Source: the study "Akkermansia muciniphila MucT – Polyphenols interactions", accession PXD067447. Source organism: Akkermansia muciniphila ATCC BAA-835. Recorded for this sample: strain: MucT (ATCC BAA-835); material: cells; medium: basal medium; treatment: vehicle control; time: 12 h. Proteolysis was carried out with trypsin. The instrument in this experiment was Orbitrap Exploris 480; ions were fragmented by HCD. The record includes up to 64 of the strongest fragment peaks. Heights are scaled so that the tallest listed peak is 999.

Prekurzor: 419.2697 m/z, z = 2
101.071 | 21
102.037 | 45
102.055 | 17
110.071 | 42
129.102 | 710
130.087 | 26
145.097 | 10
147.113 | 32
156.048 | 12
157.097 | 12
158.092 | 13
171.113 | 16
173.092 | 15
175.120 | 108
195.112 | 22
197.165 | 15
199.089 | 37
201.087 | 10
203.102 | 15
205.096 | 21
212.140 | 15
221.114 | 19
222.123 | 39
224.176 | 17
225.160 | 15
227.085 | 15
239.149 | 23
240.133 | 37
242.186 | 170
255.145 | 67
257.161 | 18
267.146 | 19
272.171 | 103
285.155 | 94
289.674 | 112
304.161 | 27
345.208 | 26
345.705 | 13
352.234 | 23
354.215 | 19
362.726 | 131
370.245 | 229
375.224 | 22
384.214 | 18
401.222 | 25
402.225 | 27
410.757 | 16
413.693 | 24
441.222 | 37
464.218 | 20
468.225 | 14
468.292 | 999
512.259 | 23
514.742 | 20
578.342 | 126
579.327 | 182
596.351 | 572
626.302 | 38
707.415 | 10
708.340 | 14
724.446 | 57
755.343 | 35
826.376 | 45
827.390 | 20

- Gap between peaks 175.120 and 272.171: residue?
  The residue mass of proline (P) is 97.053, which matches the gap of 97.051.

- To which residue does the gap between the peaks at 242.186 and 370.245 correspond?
  Difference 128.059, in line with glutamine (Q) (residue mass 128.059).

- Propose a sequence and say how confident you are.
  IKQPVPR
Confidence in the match: 99%

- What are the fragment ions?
  101.071 immonium Q
158.092 y1-NH3
175.120 y1
224.176 b2-H2O
225.160 b2-NH3
242.186 b2
255.145 y2-NH3
257.161 int. KQ
272.171 y2
352.234 b3-H2O
354.215 y3-NH3
362.726 y6^2+
370.245 b3
410.757 precursor-NH3^2+
468.292 y4
579.327 y5-NH3
596.351 y5
707.415 y6-NH3
724.446 y6

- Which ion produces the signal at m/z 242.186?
  m/z: 242.186 | Ion: b2 | Description: the first 2 residues (IK), charge 1+